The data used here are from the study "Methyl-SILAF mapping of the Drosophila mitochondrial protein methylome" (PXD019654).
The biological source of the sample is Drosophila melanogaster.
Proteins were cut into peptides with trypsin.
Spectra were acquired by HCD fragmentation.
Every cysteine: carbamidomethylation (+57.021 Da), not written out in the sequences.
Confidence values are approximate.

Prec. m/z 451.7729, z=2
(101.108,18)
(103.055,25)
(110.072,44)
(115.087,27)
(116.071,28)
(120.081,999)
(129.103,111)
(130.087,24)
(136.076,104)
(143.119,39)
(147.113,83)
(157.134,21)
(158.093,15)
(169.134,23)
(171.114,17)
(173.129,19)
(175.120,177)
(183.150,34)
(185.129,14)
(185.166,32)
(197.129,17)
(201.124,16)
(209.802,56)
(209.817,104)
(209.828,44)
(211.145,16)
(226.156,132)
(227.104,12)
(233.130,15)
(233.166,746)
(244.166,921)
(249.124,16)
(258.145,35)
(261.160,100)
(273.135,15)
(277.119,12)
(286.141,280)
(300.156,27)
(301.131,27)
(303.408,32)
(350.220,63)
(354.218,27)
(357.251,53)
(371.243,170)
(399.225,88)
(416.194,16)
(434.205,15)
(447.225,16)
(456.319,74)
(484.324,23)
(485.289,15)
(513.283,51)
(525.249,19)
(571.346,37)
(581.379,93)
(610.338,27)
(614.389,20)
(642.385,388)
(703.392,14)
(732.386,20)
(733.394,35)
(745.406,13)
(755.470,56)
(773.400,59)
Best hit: FIADVIPK (confidence 99%)
PTMs: none; Chemical formula: C44H71N9O11; Intensity explained: 72%; Bonds covered: 7 of 7; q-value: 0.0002; Neutral mass: 901.531 Da; Order not fixed by the main ion series: none
Assigned peaks: y1 at 147.113, y2 at 244.166, y3 at 357.251, y4 at 456.319, y5 at 571.346, y6 at 642.385, y7 at 755.470, b2 at 261.160, b4 at 447.225, y1-H2O at 129.103, y1-NH3 at 130.087, y2-H2O at 226.156, a2 at 233.166, internal-IA-CO at 157.134, internal-IP-CO at 183.150, internal-IA at 185.129, internal-IP at 211.145, internal-ADV at 286.141, internal-IAD at 300.156, internal-IADV at 399.225, Imm-K at 101.108, Imm-F at 120.081